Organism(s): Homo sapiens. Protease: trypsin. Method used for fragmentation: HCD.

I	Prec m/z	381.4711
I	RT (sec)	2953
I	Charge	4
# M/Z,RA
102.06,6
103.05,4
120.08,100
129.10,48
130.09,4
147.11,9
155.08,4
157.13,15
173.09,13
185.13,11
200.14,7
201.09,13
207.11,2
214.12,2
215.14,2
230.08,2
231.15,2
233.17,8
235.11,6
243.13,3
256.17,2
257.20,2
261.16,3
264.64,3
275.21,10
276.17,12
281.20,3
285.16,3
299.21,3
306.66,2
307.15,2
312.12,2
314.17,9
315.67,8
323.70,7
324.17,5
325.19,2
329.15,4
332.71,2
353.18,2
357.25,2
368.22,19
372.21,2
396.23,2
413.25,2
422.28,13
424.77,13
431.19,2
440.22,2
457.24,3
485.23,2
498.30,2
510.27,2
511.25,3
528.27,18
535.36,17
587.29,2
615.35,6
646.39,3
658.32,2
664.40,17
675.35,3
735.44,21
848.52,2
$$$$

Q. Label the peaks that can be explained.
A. 147.11 = y(1) | 275.21 = y(2) | 422.28 = y(3) | 535.36 = y(4) | 664.40 = y(5) | 332.71 = y(5)(2+) | 735.44 = y(6) | 368.22 = y(6)(2+) | 848.52 = y(7) | 424.77 = y(7)(2+) | 498.30 = y(8)(2+) | 200.14 = b(2) | 299.21 = b(3) | 413.25 = b(4) | 528.27 = b(5) | 264.64 = b(5)(2+) | 675.35 = b(6) | 129.10 = y(1)-H2O | 130.09 = y(1)-NH3 | 257.20 = y(2)-H2O | 646.39 = y(5)-H2O | 323.70 = y(5)-H2O(2+) | 281.20 = b(3)-H2O | 396.23 = b(4)-NH3 | 510.27 = b(5)-H2O | 511.25 = b(5)-NH3 | 658.32 = b(6)-NH3 | 157.13 = int(LA-CO) | 173.09 = int(AE-CO) | 185.13 = int(LA) | 201.09 = int(AE) | 214.12 = int(VN) | 215.14 = int(EI-CO) | 230.08 = int(ND) | 233.17 = int(FL-CO) | 243.13 = int(EI) | 261.16 = int(FL) | 276.17 = int(FK) | 314.17 = int(LAE) | 329.15 = int(VND) | 457.24 = int(KVND) | 102.06 = immonium E | 120.08 = immonium F

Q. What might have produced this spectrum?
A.
1) AKVNDFLAEIFKK [0.99]